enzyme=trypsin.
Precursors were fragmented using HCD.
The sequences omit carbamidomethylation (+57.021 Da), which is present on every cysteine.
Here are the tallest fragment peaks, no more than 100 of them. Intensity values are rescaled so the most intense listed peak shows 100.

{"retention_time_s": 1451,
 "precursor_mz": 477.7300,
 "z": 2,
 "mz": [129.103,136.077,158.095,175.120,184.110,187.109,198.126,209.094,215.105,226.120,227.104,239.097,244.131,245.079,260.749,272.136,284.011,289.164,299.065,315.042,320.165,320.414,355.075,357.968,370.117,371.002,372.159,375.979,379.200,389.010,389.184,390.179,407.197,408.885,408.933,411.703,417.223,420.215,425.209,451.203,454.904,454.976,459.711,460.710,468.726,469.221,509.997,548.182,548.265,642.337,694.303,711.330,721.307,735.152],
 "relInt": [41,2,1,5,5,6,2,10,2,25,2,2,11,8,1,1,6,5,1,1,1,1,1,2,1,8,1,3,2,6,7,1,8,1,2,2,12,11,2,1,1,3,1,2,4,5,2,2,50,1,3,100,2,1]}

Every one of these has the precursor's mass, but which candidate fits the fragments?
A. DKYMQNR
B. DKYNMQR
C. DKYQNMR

Answer: A (DKYMQNR). b and y ions with a match: 8 for A, 6 for B and 6 for C.

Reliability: 99%
Peak identities: 711.330 -> y_5, 548.265 -> y_4, 226.120 -> b_2-H2O, 417.223 -> y_3, 244.131 -> b_2, 420.215 -> y_6²⁺, 407.197 -> b_3, 389.184 -> b_3-H2O, 469.221 -> precursor-NH3²⁺, 175.120 -> y_1, 289.164 -> y_2, 468.726 -> precursor-H2O²⁺, 694.303 -> y_5-NH3, 136.077 -> immonium Y, 411.703 -> y_6-NH3²⁺, 227.104 -> b_2-NH3, 379.200 -> a_3, 272.136 -> y_2-NH3, 158.095 -> y_1-NH3